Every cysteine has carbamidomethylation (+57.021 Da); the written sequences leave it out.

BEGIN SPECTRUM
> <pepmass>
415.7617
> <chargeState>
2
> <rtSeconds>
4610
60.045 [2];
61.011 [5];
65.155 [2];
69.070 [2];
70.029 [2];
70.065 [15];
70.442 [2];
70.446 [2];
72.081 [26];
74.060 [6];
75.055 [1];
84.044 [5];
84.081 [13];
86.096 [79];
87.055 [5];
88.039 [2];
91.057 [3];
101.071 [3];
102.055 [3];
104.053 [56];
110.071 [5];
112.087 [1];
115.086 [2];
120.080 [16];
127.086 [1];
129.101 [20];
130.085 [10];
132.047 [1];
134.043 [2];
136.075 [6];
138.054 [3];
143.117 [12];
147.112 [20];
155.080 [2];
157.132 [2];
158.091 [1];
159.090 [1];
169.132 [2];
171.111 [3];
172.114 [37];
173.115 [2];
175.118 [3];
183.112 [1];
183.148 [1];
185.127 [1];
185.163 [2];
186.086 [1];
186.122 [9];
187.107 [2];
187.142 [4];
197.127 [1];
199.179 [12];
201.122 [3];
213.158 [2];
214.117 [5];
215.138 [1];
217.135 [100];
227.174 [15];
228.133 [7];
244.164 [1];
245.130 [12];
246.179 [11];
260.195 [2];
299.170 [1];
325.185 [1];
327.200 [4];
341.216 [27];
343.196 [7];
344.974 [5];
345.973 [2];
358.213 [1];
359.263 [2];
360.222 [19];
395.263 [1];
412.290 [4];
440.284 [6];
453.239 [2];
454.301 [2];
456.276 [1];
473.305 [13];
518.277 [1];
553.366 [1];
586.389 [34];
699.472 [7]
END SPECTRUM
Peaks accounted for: 147.112 y1 +K | 246.179 y2 +V | 360.222 y3 +N | 473.305 y4 +I | 586.389 y5 +L | 699.472 y6 +I | 245.130 b2 +MI | 358.213 b3 +L | 129.101 y1-H2O | 130.085 y1-NH3 | 343.196 y3-NH3 | 456.276 y4-NH3 | 217.135 a2 | 186.122 internal NV-CO | 199.179 internal IL-CO | 214.117 internal NV | 227.174 internal IL | 228.133 internal IN | 327.200 internal INV | 341.216 internal LIN | 440.284 internal LINV | 454.301 internal ILIN | 72.081 imm(V) | 84.081 imm(K-NH3) | 86.096 imm(L/I) | 87.055 imm(N) | 104.053 imm(M)
Potential peptides:
1) MILINVK | very strong
Chemical formula: C38H71N9O9S | Calculated monoisotopic mass: 829.5095 Da | Backbone bonds with an ion: 6 of 6 | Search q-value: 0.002 | Neutral mass: 829.509 Da | Stretches of unproven order: none

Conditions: Recorded for this sample: organism: Homo sapiens; material: dental calculus (archaeological). The digesting enzyme was trypsin. Note that the data were acquired on Q Exactive Plus with HCD fragmentation.